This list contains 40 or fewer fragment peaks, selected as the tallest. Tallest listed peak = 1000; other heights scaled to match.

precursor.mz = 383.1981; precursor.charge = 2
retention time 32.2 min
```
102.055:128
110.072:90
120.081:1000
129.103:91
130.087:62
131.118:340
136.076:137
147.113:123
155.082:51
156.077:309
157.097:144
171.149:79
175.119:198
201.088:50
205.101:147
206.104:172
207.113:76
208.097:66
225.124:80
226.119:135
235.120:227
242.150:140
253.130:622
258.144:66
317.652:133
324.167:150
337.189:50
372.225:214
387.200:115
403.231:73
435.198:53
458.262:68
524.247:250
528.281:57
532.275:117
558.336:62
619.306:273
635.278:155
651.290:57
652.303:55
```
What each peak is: 102.055 is Imm-E, 110.072 is Imm-H, 156.077 is y1, 225.124 is b2-NH3, 235.120 is y2-H2O, 242.150 is b2, 253.130 is y2, 317.652 is y6-H2O++, 324.167 is y3, 435.198 is y4-H2O, 524.247 is y5, 635.278 is y6-NH3, 652.303 is y6
ID: LQAEAPH
Conf.: near certain, 99%
Competing matches: none
Formula: C33H52N10O11; Calculated monoisotopic mass: 764.3817 Da; Share of listed intensity explained: 37%; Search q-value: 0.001

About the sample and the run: Recorded for this sample: organism: Gallus gallus; fraction: high-pH fraction 7. Cleaved with trypsin. Measured on Q Exactive (HCD).